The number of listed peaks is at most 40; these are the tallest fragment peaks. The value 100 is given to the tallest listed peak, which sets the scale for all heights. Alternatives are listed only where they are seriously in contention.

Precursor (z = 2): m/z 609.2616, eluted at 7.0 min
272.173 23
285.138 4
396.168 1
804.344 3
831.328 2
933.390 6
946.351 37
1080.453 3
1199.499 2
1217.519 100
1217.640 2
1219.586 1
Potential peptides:
  HFESQSDDPR (0.99)
PTMs: none
Elemental formula: C50H72N16O20
Theoretical neutral mass: 1216.5109 Da
Error: -1.8 ppm
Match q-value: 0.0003
From protein: Caspase-3 (CASP7, A0AAA9S706)
Protein positions: 300-309
Measured neutral mass: 1216.509 Da
Stretches of unproven order: S4-D7, P9-R10
Fragment assignments: y2 (272.173), b2 (285.138), b3-H2O (396.168), y7 (804.344), b7 (831.328), y8 (933.390), b8 (946.351), y9 (1080.453), precursor (1217.519)

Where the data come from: Sample from Bos taurus. Experimental condition: material: feces; setting: rewilded free-ranging herd, forest and coastal foraging; extract: microbial cell protein, in-gel tryptic digest. Proteolytic enzyme: trypsin. Spectra were acquired on timsTOF Pro.